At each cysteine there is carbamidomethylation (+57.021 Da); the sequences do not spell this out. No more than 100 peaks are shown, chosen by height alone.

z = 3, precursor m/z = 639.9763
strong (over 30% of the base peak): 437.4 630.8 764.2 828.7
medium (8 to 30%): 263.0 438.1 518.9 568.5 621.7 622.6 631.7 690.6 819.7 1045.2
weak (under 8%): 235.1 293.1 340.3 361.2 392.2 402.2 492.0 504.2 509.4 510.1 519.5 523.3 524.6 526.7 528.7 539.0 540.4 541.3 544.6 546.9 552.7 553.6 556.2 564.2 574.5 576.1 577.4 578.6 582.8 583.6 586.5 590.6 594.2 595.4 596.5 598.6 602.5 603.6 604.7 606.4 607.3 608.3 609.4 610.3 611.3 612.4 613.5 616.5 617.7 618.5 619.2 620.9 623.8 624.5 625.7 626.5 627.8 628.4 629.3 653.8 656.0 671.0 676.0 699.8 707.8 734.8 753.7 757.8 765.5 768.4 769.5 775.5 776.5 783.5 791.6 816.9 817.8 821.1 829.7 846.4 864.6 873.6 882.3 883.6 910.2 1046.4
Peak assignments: y8^2 = 437.4 | y9^2 +Y = 518.9 | y10^2 +V = 568.5 | y12^2 +DE = 690.6 | y13^2 +F = 764.2 | y14^2 +E = 828.7 | b2 +VY = 263.0 | b4 +EF = 539.0 | b7 +DEV = 882.3 | b8 +Y = 1045.2 | y14-H2O^2 or y14-NH3^2 = 819.7 | b8 13C = 1046.4
Potential peptides:
* VYEFDEVYPPHAPQAR, 0.99
Modifications: none
Formula: C89H124N22O26
Monoisotopic mass: 1916.9057 Da
Mass error: +0.7 ppm
Matched intensity: 49%
Bonds covered: 6 of 15
Protein match: Kinesin-like protein (Tb10.61.1750, Q388B7)
Protein positions: 531-546
Protein's organism: Trypanosoma brucei
Precursor neutral mass: 1916.907 Da
Order taken from the database: V1-Y2, D5-E6, P9-R16

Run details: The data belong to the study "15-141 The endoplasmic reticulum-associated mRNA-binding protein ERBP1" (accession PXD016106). The specimen is from Trypanosoma brucei. Sample details: material: bloodstream-form cells, affinity-purified protein complexes; extract: tandem affinity purification eluate. The protease here was trypsin. Run on LTQ Orbitrap, fragmented with CID. Fragment m/z values are accurate only to about 0.5.